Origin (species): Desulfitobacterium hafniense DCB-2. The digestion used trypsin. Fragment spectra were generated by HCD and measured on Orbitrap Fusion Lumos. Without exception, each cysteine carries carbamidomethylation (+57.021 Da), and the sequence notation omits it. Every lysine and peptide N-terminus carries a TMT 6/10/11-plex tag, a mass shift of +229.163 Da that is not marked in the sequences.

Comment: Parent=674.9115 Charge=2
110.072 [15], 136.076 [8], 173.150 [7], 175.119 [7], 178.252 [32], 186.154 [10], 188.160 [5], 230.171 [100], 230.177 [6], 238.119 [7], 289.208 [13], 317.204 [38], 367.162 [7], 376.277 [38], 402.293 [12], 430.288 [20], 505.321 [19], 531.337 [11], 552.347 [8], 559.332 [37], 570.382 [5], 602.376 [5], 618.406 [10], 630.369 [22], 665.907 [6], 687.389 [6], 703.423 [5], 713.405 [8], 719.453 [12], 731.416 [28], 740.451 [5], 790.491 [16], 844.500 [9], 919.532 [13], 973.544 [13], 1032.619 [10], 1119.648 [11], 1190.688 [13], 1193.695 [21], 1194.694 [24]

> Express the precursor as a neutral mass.
First m/z − 1.00728, then × 2: 1347.808 Da.

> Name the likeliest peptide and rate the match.
SIEATIEK (confident)

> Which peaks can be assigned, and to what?
ion	m/z
tag ion	230.171
a1	289.208
b1	317.204
y1	376.277
a2	402.293
b2	430.288
y2	505.321
a3	531.337
b3	559.332
a4	602.376
y3	618.406
b4	630.369
parent-H2O++	665.907
a5	703.423
b5-H2O	713.405
y4	719.453
b5	731.416
y5	790.491
b6	844.500
y6	919.532
b7	973.544
y7	1032.619

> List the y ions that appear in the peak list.
y1, y2, y3, y4, y5, y6 and y7.

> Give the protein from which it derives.
Phage protein (Dhaf_1414, B8FNU5), residues 33 to 40.